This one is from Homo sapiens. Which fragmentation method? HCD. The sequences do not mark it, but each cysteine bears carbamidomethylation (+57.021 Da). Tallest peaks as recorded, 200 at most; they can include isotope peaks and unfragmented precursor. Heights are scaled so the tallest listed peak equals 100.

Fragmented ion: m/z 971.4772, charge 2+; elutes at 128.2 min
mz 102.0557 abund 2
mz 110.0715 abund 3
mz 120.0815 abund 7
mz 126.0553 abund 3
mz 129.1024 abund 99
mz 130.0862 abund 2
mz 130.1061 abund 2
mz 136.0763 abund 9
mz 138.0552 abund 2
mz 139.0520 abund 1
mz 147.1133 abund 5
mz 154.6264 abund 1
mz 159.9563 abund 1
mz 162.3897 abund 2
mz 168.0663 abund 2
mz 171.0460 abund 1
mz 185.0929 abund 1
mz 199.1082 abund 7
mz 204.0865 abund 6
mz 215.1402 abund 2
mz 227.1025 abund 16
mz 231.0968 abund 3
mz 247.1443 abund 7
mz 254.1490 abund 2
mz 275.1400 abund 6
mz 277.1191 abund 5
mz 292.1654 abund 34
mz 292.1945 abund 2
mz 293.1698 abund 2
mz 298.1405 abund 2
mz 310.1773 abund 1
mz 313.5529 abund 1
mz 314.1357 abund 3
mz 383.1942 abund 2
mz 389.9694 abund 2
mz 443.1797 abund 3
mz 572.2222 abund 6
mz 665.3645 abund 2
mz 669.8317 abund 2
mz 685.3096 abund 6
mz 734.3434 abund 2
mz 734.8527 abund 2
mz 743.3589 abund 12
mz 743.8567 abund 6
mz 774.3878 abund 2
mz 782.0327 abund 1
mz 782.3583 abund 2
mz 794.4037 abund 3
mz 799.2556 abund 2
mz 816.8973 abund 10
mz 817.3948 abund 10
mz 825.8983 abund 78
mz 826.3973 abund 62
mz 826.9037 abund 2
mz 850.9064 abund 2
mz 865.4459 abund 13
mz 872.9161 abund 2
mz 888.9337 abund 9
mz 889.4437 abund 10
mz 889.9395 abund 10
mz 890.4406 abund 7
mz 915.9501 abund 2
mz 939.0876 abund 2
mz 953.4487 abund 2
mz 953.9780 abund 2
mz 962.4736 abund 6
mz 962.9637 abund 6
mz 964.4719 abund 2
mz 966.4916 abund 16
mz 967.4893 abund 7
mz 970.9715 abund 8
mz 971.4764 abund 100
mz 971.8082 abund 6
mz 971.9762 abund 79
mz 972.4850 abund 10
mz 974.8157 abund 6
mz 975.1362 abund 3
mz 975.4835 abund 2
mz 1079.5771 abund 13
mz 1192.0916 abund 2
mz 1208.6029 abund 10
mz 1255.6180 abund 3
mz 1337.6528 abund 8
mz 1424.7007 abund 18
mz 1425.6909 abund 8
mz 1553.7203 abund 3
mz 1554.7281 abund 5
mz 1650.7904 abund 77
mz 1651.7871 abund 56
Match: YKPESEELTAERITEF
Confidence: 0.99
Modifications: none | Formula: C86H132N20O31 | Precursor error: +1.6 ppm | Share of listed intensity explained: 73% | Protein: Protein disulfide-isomerase (P4HB, P07237) | Position in protein: 327-342 | Order taken from the database: Y1-K2, R12-E15
Fragment annotation: 102.0557 = imm(E), 120.0815 = imm(F), 136.0763 = imm(Y), 199.1082 = int. PE-CO, 215.1402 = int. LT, 227.1025 = int. PE, 231.0968 = int. TE, 275.1400 = b2-NH3, 277.1191 = y2-H2O, 292.1654 = b2, 293.1698 = b2 13C, 314.1357 = int. PES, 443.1797 = int. PESE, 572.2222 = int. PESEE, 665.3645 = y5, 685.3096 = int. PESEEL, 734.3434 = b6, 794.4037 = y6, 816.8973 = y14-H2O^2, 817.3948 = y14-H2O^2 13C, 825.8983 = y14^2, 826.3973 = y14^2 13C, 826.9037 = y14^2 13C2, 865.4459 = y7, 888.9337 = b15^2, 962.4736 = precursor-H2O^2, 962.9637 = precursor-NH3^2, 966.4916 = y8, 967.4893 = y8 13C, 971.4764 = precursor^2, 971.9762 = precursor^2 13C, 972.4850 = precursor^2 13C2, 1079.5771 = y9, 1208.6029 = y10, 1337.6528 = y11, 1424.7007 = y12, 1553.7203 = y13, 1650.7904 = y14, 1651.7871 = y14 13C